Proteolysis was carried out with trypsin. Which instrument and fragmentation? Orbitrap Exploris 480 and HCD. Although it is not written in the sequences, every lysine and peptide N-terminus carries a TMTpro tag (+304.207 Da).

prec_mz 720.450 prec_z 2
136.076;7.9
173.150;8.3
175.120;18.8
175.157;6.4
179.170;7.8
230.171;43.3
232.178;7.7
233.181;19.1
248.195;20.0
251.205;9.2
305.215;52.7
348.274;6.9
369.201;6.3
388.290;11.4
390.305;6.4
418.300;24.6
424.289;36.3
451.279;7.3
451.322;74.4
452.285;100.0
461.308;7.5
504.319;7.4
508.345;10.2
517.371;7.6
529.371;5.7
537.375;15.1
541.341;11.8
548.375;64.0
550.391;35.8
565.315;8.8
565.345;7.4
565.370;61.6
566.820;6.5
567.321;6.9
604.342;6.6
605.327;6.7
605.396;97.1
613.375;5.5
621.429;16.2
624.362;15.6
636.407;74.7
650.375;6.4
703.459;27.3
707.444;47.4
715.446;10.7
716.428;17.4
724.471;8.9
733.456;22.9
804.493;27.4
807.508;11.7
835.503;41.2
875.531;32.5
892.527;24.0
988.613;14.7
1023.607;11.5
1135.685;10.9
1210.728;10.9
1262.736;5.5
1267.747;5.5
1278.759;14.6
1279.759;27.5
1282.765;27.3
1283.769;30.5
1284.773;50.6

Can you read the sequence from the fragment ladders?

The uncharged mass of the precursor at m/z 720.450 (2+) is 1438.885 Da.

y series | from C-terminus | start H2O + H+ (19.018):
y1 451.322: +432.304 = K(+304.21)
y2 548.375: +97.053 = P
y3 605.396: +57.021 = G
y4 733.456: +128.060 = Q
y5 804.493: +71.037 = A
y6 875.531: +71.038 = A
y7 988.613: +113.082 = L/I
Gap from the last y ion to MH+: 451.28 = F with the terminal +304.21

b series read N-terminus first; origin at a proton (1.007):
b1 452.285: +451.278 = F with the terminal +304.21
b2 565.370: +113.085 = L/I
b3 636.407: +71.037 = A
b4 707.444: +71.037 = A
b5 835.503: +128.059 = Q
b6 892.527: +57.024 = G
From the last b ion to the whole peptide (MH+, less water): 529.36 = a gap that could be K(+304.21) + P

The matched sequence, FIAAQGPK, has a theoretical mass of 1438.879 Da. The ladders do not distinguish L from I.

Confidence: confident, 99%
Assigned peaks:
452.285	b1
605.396	y3
636.407	b3
451.322	y1
548.375	y2
565.370	b2
305.215	cleaved tag
707.444	b4
835.503	b5
424.289	a1
875.531	y6
804.493	y5
892.527	b6
733.456	y4
716.428	y4-17
537.375	a2
988.613	y7
807.508	a5
715.446	y4-18